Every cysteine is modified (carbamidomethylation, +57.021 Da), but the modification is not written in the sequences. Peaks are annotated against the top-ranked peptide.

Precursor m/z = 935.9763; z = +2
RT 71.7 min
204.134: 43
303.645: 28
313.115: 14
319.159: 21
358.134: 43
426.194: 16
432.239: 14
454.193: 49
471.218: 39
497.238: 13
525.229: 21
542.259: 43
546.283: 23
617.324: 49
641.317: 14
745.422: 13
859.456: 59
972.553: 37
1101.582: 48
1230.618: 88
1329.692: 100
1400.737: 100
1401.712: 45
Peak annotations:
m/z 546.283: y4
m/z 641.317: b6
m/z 1230.618: y10
Candidate: NLADNLLADEQKLEER (60%)
Measured neutral mass: 1869.938 Da

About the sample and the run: Sample source (organism): Streptococcus mutans serotype C. Sample details: material: cytoplasmic membrane; medium: Terleckyj defined medium; genotype: srtA deletion. Proteolysis: trypsin. For these measurements the instrument was Q Exactive HF.